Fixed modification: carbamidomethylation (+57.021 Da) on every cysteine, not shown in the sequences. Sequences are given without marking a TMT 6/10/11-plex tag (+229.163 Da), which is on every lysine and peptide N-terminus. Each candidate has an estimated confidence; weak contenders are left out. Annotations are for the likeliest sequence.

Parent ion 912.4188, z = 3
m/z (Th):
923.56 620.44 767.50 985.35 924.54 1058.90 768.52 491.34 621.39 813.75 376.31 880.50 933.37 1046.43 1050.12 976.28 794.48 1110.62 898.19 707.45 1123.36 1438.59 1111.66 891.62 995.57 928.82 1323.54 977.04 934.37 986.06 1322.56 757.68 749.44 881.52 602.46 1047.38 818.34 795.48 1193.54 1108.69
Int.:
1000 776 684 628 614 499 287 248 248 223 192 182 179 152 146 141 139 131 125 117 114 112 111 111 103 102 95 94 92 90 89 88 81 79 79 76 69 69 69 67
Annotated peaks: y1 +K = 376.31, y2 +D = 491.34, y4 +FE = 767.50, y5 +L = 880.50, y6 +D = 995.57, y7 +D = 1110.62, y10++ +CNE = 757.68, b4 = 707.45, b5 +S = 794.48, b6 +E = 923.56, b12++ = 813.75, b14++ +DD = 928.82, b15++ +L = 985.35, b17++ +FE = 1123.36, y3 or b3 = 620.44, y16++ or b16++ = 1058.90, y4 isotope = 768.52, b5 isotope = 795.48, y5 isotope = 881.52, b6 isotope = 924.54, y7 isotope = 1111.66
Proposed sequence: INYSSEPSDCNEDDLFEDK (very strong, 99%)
Elemental formula: C110[13C]8H177N25[15N]2O45S
Share of listed intensity explained: 75%
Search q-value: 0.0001
Protein's organism: Homo sapiens
Stretches of unproven order: I1-S4, P7-D9, C10-E12, F16-E17

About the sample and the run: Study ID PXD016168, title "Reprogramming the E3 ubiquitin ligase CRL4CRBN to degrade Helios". The biological material was derived from Homo sapiens. Sample details: run type: fraction series; strain: Jurkat; material: cells; health: T-cell acute lymphoblastic leukemia cell line; time: 4 hours; tmt channels: vehicle (DMSO) x3, ALV1 1 µM, ALV2 1 µM; fraction: 14. Peptides were produced with trypsin as the protease. Tandem mass spectra were obtained on Orbitrap Fusion Lumos by means of CID fragmentation. Fragment masses are of low resolution, good to about 0.5 m/z.